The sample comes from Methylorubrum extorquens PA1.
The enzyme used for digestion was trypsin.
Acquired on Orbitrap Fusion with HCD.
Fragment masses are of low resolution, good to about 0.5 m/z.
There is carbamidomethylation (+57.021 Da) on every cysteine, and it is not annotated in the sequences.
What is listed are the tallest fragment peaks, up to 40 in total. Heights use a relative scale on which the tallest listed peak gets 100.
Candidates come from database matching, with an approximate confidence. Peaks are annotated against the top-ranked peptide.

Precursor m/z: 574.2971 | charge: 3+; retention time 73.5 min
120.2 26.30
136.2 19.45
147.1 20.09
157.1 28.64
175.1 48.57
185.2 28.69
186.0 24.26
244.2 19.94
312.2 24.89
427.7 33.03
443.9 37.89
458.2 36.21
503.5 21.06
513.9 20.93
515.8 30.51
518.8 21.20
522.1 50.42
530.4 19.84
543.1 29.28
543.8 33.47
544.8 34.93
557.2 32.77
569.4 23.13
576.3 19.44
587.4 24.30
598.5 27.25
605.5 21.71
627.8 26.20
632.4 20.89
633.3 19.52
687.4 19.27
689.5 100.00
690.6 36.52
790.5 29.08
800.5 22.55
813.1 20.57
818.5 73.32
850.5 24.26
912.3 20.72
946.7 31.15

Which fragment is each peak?
147.1	y1
632.4	y6
689.5	y7
818.5	y8
530.4	y10^2
458.2	b4
605.5	b5
790.5	b7
687.4	y13-18^2
312.2	b3-18
587.4	b5-18
120.2	imm F
690.6	y7 M+1

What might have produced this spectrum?
DTIQFGQIEGATDVVK
How sure: 99%
Alternative assignments: nothing close

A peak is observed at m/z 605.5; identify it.
The peak at m/z 605.5 comes from b5, that is, the first 5 residues (DTIQF), charge 1+.